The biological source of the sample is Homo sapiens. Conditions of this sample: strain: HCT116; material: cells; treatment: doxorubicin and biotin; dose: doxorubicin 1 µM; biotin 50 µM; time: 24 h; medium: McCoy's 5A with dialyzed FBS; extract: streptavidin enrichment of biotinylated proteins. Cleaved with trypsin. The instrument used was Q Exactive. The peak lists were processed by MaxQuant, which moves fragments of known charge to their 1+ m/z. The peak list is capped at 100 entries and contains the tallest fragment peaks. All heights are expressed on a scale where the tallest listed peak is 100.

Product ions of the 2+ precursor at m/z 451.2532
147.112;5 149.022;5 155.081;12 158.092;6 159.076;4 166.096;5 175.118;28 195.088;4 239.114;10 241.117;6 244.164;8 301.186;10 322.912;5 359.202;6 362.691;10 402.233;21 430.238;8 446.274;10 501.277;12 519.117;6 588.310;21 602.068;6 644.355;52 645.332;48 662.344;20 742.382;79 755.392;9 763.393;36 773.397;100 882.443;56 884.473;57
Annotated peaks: 147.112: y1; 244.164: y2; 301.186: y3; 402.233: y4; 644.355: y6; 773.397: y7; 755.392: b7; 241.117: b2-NH3
Proposed sequence: KELETGPK - very strong
Mods: none
Formula: C39H68N10O14
Calculated mass: 900.4916 Da
Backbone bonds with an ion: 6 of 7
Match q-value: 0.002
From protein: Src substrate cortactin (CTTN, Q14247)
Position in protein: 72-79
Neutral mass: 900.492 Da
Order taken from the database: L3-E4